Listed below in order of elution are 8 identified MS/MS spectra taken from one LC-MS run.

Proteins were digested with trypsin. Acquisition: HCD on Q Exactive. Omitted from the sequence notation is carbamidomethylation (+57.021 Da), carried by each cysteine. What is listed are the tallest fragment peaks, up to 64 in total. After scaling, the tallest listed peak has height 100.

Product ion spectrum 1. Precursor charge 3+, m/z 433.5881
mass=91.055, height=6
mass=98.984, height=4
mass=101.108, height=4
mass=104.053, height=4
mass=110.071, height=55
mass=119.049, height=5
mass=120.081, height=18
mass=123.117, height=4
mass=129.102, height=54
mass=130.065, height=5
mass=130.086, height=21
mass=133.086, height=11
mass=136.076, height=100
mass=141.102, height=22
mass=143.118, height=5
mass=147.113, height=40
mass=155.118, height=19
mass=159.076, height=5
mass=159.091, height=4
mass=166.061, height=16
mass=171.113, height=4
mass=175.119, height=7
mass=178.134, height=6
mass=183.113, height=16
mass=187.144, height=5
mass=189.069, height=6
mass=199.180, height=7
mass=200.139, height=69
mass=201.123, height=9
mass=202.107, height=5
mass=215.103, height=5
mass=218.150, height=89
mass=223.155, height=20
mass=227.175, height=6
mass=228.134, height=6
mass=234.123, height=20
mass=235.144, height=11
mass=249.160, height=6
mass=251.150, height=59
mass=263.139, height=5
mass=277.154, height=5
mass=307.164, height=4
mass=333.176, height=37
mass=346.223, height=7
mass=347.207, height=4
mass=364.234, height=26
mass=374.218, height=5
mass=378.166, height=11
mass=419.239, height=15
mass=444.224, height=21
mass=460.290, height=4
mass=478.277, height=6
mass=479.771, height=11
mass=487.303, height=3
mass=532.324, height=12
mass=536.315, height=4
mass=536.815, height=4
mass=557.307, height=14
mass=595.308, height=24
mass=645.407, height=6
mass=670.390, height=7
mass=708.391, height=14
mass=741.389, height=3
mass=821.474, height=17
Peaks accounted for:
| m/z | ion |
|---|---|
| 147.11 | y1 |
| 218.15 | y2 |
| 333.18 | y3 |
| 595.31 | y5 |
| 708.39 | y6 |
| 821.47 | y7 |
| 479.77 | y8(2+) |
| 536.32 | y9(2+) |
| 228.13 | b2 |
| 478.28 | b4 |
| 129.10 | y1-18 |
| 130.09 | y1-17 |
| 201.12 | y2-17 |
| 200.14 | a2 |
| 199.18 | IL-28 internal |
| 215.10 | VD internal |
| 223.16 | LH-28 internal |
| 227.18 | IL internal |
| 235.14 | YV-28 internal |
| 249.16 | LY-28 internal |
| 251.15 | LH internal |
| 263.14 | YV internal |
| 277.15 | LY internal |
| 364.23 | ILH internal |
| 378.17 | YVD internal |
| 101.11 | imm(K) |
| 110.07 | imm(H) |
| 136.08 | imm(Y) |
| 536.82 | y9(2+) isotope |
Candidate: NILHILYVDAK (firm)
Error: +2.3 ppm
Precursor neutral mass: 1297.742 Da

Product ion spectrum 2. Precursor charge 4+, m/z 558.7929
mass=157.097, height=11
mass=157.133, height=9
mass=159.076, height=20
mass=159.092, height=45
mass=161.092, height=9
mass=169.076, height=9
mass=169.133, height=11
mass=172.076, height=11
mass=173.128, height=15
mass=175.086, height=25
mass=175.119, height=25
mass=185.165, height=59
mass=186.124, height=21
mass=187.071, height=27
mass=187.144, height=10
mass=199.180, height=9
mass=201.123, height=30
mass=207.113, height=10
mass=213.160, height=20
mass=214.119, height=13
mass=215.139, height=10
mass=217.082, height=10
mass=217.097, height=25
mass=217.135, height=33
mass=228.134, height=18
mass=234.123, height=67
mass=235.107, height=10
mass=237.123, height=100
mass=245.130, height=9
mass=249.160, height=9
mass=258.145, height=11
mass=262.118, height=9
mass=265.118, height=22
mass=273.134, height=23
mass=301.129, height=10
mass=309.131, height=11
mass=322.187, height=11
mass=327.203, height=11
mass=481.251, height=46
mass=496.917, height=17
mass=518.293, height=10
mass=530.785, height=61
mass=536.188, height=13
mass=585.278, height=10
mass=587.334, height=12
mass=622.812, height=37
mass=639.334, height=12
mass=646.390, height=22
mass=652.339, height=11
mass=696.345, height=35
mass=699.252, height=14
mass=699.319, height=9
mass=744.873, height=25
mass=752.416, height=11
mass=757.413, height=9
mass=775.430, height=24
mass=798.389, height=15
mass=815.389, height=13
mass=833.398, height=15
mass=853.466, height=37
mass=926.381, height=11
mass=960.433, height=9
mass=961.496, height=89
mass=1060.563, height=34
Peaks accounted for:
| m/z | ion |
|---|---|
| 646.39 | y5 |
| 775.43 | y6 |
| 961.50 | y8 |
| 481.25 | y8(2+) |
| 1060.56 | y9 |
| 530.79 | y9(2+) |
| 262.12 | b2 |
| 960.43 | b8 |
| 258.15 | y2-18 |
| 301.13 | b3-18 |
| 234.12 | a2 |
| 309.13 | GNH internal |
| 327.20 | LNV internal |
Candidate: NFGNHYLNVLVGEETRLEK (good)
Error: +4.0 ppm
Precursor neutral mass: 2231.142 Da

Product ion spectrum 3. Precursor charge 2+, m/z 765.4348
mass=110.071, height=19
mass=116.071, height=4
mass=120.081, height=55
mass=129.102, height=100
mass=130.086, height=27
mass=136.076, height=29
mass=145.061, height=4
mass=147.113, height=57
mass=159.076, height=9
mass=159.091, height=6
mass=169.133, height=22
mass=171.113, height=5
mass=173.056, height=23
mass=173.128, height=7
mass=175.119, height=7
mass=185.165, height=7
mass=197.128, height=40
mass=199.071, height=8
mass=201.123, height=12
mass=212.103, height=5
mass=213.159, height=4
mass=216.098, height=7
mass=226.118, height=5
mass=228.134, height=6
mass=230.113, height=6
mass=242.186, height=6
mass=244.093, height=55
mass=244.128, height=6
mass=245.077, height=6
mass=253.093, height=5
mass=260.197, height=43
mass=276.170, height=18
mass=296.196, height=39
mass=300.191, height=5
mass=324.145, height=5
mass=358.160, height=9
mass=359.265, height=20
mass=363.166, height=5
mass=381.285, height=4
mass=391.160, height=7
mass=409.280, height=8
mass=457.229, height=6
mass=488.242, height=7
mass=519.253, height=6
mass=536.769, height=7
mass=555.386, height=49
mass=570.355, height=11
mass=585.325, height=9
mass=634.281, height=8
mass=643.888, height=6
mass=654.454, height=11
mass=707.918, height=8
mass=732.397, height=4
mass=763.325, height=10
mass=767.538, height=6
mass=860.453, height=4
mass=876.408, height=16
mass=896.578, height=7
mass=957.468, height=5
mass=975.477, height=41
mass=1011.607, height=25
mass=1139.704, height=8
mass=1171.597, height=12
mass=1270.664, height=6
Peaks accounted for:
| m/z | ion |
|---|---|
| 147.11 | y1 |
| 260.20 | y2 |
| 359.27 | y3 |
| 555.39 | y5 |
| 654.45 | y6 |
| 767.54 | y7 |
| 896.58 | y8 |
| 1011.61 | y9 |
| 1139.70 | y10 |
| 570.36 | y10(2+) |
| 643.89 | y11(2+) |
| 707.92 | y13(2+) |
| 173.06 | b2 |
| 244.09 | b3 |
| 391.16 | b4 |
| 519.25 | b5 |
| 634.28 | b6 |
| 763.33 | b7 |
| 876.41 | b8 |
| 975.48 | b9 |
| 488.24 | b9(2+) |
| 536.77 | b10(2+) |
| 1171.60 | b11 |
| 1270.66 | b12 |
| 129.10 | y1-18 |
| 130.09 | y1-17 |
| 242.19 | y2-18 |
| 957.47 | b9-18 |
| 145.06 | a2 |
| 216.10 | a3 |
| 363.17 | a4 |
| 169.13 | VP-28 internal |
| 185.17 | IV-28 internal |
| 197.13 | VP internal |
| 213.16 | IV internal |
| 244.13 | KD internal |
| 245.08 | DE internal |
| 276.17 | FK internal |
| 296.20 | VPV internal |
| 358.16 | DEI internal |
| 409.28 | IVPV internal |
| 457.23 | DEIV internal |
| 120.08 | imm(F) |
Candidate: DGAFKDEIVPVVIK (firm)
Error: +3.2 ppm
Precursor neutral mass: 1528.855 Da

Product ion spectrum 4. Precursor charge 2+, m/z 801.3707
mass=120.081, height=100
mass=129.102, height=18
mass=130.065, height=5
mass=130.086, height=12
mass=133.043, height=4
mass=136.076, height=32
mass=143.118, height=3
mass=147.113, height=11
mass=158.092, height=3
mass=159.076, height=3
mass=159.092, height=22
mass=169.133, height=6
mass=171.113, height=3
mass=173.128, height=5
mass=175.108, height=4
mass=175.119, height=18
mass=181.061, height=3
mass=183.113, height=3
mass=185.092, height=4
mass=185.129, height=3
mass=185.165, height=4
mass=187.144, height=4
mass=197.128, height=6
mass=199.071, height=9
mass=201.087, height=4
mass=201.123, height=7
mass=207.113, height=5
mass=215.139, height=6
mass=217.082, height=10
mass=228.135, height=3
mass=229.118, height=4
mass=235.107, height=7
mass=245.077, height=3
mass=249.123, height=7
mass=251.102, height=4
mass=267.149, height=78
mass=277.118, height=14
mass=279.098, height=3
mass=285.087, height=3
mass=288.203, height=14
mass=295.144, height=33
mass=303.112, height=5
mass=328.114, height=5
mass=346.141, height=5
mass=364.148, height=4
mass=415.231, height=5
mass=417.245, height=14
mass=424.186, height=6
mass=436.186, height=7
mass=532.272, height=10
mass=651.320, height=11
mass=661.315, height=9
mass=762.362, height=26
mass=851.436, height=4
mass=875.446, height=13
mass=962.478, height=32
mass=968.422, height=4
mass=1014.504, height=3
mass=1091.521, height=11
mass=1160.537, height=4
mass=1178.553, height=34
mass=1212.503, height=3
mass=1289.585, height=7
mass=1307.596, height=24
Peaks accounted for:
| m/z | ion |
|---|---|
| 175.12 | y1 |
| 288.20 | y2 |
| 417.25 | y3 |
| 532.27 | y4 |
| 661.32 | y5 |
| 762.36 | y6 |
| 875.45 | y7 |
| 962.48 | y8 |
| 1091.52 | y9 |
| 1178.55 | y10 |
| 1307.60 | y11 |
| 295.14 | b2 |
| 424.19 | b3 |
| 158.09 | y1-17 |
| 1160.54 | y10-18 |
| 1289.59 | y11-18 |
| 267.15 | a2 |
| 173.13 | SL-28 internal |
| 183.11 | SL-18 internal |
| 187.14 | LT-28 internal |
| 197.13 | LT-18 internal |
| 199.07 | ES-18 internal |
| 201.12 | SL internal |
| 215.14 | LT internal |
| 217.08 | ES internal |
| 245.08 | ED internal |
| 249.12 | FE-28 internal |
| 277.12 | FE internal |
| 346.14 | FES-18 internal |
| 364.15 | FES internal |
| 120.08 | imm(F) |
Candidate: FFESESLTEDELR (firm)
Error: +0.7 ppm
Precursor neutral mass: 1600.727 Da

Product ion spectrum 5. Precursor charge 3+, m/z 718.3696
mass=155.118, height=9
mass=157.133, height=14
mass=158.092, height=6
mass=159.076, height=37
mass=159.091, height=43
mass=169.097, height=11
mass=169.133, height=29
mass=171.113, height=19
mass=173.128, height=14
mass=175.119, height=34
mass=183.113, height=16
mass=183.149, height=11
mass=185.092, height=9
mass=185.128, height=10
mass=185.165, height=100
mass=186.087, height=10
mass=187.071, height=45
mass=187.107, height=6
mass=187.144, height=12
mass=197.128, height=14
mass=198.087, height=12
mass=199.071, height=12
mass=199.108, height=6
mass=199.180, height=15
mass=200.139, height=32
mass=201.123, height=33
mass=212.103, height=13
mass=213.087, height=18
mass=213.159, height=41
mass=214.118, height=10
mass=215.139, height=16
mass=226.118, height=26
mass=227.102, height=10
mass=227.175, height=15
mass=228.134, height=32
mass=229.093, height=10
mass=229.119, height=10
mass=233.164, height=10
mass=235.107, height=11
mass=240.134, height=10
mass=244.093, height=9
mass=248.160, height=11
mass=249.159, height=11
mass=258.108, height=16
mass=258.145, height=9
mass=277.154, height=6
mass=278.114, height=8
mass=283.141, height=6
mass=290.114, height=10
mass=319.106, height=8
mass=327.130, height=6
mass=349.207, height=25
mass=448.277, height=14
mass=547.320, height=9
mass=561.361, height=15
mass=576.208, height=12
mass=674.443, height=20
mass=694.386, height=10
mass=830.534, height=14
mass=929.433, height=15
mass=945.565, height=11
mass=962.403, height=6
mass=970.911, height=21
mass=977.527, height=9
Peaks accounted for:
| m/z | ion |
|---|---|
| 248.16 | y2 |
| 349.21 | y3 |
| 448.28 | y4 |
| 561.36 | y5 |
| 674.44 | y6 |
| 830.53 | y8 |
| 187.07 | b2 |
| 258.11 | b3 |
| 576.21 | b6 |
| 327.13 | b4-18 |
| 159.08 | a2 |
| 214.12 | AAA internal |
| 319.11 | ASC internal |
Candidate: DAASCAIYGSAAANGVILVTTK (good)
Error: +1.6 ppm
Precursor neutral mass: 2152.087 Da

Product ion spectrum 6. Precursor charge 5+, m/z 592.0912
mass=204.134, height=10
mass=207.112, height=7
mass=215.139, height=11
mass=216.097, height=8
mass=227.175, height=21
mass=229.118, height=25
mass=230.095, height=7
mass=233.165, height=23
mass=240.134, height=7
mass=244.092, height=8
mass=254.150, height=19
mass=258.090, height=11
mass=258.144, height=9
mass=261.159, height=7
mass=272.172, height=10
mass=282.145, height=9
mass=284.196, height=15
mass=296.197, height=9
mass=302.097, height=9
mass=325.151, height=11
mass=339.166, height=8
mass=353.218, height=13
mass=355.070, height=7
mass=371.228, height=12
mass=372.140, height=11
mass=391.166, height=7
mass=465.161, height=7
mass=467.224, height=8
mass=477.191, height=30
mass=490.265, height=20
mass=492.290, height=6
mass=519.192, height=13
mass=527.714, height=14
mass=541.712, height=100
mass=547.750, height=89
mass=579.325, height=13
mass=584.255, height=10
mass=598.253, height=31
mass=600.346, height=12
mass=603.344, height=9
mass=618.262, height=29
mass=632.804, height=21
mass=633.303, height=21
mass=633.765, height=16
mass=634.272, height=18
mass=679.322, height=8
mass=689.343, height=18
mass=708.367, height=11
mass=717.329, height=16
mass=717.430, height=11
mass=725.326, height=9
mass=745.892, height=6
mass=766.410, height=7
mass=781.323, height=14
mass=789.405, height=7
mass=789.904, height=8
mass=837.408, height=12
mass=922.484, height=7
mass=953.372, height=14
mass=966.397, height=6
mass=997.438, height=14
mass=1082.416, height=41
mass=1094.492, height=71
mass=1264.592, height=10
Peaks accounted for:
| m/z | ion |
|---|---|
| 579.33 | y4 |
| 708.37 | y5 |
| 837.41 | y6 |
| 997.44 | y7 |
| 1094.49 | y8 |
| 547.75 | y8(2+) |
| 1264.59 | y10 |
| 632.80 | y10(2+) |
| 689.34 | y11(2+) |
| 745.89 | y12(2+) |
| 789.41 | y13(2+) |
| 519.19 | b4 |
| 618.26 | b5 |
| 781.32 | b6 |
| 391.17 | b6(2+) |
| 953.37 | b8 |
| 477.19 | b8(2+) |
| 1082.42 | b9 |
| 541.71 | b9(2+) |
| 598.25 | b10(2+) |
| 258.14 | y2-18 |
| 372.14 | b3-18 |
| 227.18 | LL internal |
| 229.12 | EV internal |
| 230.10 | PC-28 internal |
| 258.09 | PC internal |
| 284.20 | LLG internal |
| 302.10 | GDE internal |
| 371.23 | SLLG internal |
| 465.16 | YGDE internal |
| 633.30 | y10(2+) isotope |
| 789.90 | y13(2+) isotope |
Candidate: HDHEVYGDEIALSLLGLPCEEFREK (firm)
Error: +4.2 ppm
Precursor neutral mass: 2955.420 Da

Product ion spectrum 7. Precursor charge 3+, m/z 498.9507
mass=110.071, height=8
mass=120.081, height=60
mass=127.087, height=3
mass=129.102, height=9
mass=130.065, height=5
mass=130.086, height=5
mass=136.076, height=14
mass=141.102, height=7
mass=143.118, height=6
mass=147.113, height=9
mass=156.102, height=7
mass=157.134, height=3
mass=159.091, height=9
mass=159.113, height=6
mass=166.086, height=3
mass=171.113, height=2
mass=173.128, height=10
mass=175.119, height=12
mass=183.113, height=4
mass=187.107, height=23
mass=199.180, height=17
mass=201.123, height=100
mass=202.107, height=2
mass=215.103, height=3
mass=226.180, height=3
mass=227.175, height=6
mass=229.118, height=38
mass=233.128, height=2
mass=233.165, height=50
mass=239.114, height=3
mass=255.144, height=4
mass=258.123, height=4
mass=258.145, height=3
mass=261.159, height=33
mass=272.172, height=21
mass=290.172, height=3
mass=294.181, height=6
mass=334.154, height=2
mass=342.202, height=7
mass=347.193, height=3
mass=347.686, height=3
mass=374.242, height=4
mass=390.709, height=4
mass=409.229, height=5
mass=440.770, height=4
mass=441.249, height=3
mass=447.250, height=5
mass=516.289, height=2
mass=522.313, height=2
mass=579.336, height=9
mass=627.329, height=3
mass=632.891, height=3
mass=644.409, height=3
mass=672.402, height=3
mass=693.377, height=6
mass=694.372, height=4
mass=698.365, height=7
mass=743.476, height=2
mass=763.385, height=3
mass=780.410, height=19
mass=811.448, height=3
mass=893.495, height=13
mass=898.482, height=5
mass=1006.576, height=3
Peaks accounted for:
| m/z | ion |
|---|---|
| 175.12 | y1 |
| 272.17 | y2 |
| 409.23 | y3 |
| 522.31 | y4 |
| 579.34 | y5 |
| 290.17 | y5(2+) |
| 693.38 | y6 |
| 347.19 | y6(2+) |
| 780.41 | y7 |
| 390.71 | y7(2+) |
| 893.50 | y8 |
| 447.25 | y8(2+) |
| 1006.58 | y9 |
| 229.12 | b2 |
| 342.20 | b3 |
| 255.14 | y2-17 |
| 763.39 | y7-17 |
| 201.12 | a2 |
| 143.12 | GL-28 internal |
| 171.11 | GL internal |
| 199.18 | IL-28 internal |
| 227.18 | IL internal |
| 233.17 | LF-28 internal |
| 261.16 | LF internal |
| 374.24 | ILF internal |
| 110.07 | imm(H) |
| 120.08 | imm(F) |
Candidate: DILFIISNGLHPR (good)
Error: -3.5 ppm
Precursor neutral mass: 1493.830 Da

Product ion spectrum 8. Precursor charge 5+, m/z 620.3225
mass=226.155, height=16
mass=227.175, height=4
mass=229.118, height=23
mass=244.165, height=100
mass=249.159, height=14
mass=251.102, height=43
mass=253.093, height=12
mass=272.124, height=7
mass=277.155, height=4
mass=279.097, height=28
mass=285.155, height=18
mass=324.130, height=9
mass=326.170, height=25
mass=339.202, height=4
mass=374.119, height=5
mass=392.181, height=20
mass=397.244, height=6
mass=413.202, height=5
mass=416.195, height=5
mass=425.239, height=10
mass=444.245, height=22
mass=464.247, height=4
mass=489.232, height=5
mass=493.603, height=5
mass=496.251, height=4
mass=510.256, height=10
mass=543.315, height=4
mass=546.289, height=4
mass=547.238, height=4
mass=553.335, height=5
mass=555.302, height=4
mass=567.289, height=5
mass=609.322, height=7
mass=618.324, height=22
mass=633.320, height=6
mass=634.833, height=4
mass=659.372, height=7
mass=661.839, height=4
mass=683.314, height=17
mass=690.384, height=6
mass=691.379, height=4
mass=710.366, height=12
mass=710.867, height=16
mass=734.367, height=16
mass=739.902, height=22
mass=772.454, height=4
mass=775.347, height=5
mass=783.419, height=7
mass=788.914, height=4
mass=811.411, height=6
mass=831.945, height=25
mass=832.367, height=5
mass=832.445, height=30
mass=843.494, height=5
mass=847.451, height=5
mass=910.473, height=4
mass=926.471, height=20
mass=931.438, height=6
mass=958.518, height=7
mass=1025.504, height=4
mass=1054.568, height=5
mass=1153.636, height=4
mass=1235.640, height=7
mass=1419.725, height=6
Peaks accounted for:
| m/z | ion |
|---|---|
| 244.17 | y2 |
| 496.25 | y4 |
| 567.29 | y5 |
| 926.47 | y8 |
| 1054.57 | y9 |
| 1153.64 | y10 |
| 634.83 | y11(2+) |
| 691.38 | y12(2+) |
| 739.90 | y13(2+) |
| 493.60 | y13(3+) |
| 783.42 | y14(2+) |
| 831.95 | y15(2+) |
| 285.16 | b3 |
| 416.20 | b4 |
| 547.24 | b5 |
| 775.35 | b7 |
| 832.37 | b8 |
| 931.44 | b9 |
| 226.16 | y2-18 |
| 811.41 | y7-18 |
| 272.12 | DGV internal |
| 324.13 | AHD internal |
| 326.17 | PLD internal |
| 392.18 | IDY internal |
| 413.20 | SPLD internal |
| 425.24 | PLDV internal |
| 489.23 | DYLP internal |
| 510.26 | PSPLD internal |
| 553.34 | PLDVK internal |
| 609.32 | PSPLDV internal |
| 683.31 | PYVAHD internal |
| 832.45 | y15(2+) isotope |
Candidate: GVQMMLDGVIDYLPSPLDVKPYVAHDPK (firm)
Error: +3.1 ppm
Precursor neutral mass: 3096.576 Da